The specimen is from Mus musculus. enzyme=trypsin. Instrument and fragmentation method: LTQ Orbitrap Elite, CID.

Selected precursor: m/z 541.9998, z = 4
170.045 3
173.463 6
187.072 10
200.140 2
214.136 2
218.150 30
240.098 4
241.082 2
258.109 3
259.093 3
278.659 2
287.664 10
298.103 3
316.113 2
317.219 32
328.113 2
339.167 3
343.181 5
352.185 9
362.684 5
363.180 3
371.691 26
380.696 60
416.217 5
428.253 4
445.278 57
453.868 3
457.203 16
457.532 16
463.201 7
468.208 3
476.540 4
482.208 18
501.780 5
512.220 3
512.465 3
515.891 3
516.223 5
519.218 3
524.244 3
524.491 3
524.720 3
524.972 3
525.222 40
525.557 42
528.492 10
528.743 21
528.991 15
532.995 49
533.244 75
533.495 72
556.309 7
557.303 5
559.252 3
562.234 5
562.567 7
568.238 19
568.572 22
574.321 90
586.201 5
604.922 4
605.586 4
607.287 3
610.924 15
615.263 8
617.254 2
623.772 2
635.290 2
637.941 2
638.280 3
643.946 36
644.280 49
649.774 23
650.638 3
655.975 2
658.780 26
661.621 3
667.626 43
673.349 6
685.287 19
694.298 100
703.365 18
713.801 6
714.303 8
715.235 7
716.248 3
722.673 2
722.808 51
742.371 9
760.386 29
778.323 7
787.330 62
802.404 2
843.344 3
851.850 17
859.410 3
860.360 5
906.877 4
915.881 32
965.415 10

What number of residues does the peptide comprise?
Peptide length = 19 residues.

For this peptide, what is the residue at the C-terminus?
Residue: lysine (K).

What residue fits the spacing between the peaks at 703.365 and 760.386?
That is a gap of 57.021, so it matches glycine (G) (residue mass 57.021).

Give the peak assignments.
218.150 [y2+], 317.219 [y3+], 445.278 [y4+], 574.321 [y5+], 287.664 [y5++], 703.365 [y6+], 352.185 [y6++], 760.386 [y7+], 380.696 [y7++], 416.217 [y8++], 607.287 [y16+++], 200.140 [y2-H2O+], 428.253 [y4-NH3+], 556.309 [y5-H2O+], 278.659 [y5-H2O++], 343.181 [y6-H2O++], 742.371 [y7-H2O+], 371.691 [y7-H2O++], 328.113 [b3-H2O+], 586.201 [b5-H2O+], 843.344 [b7-H2O+], 615.263 [b10-H2O++], 658.780 [b11-H2O++], 694.298 [b12-H2O++], 722.808 [b13-H2O++], 787.330 [b14-H2O++], 851.850 [b15-H2O++], 915.881 [b16-H2O++], 965.415 [b17-H2O++], 187.072 [GE internal], 240.098 [EQ-H2O internal], 241.082 [EE-H2O internal], 258.109 [EQ internal], 259.093 [EE internal], 298.103 [GEE-H2O internal], 316.113 [GEE internal]

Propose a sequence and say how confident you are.
ESEEEEKKEESAGEEQVAK
Assignment confidence: 98%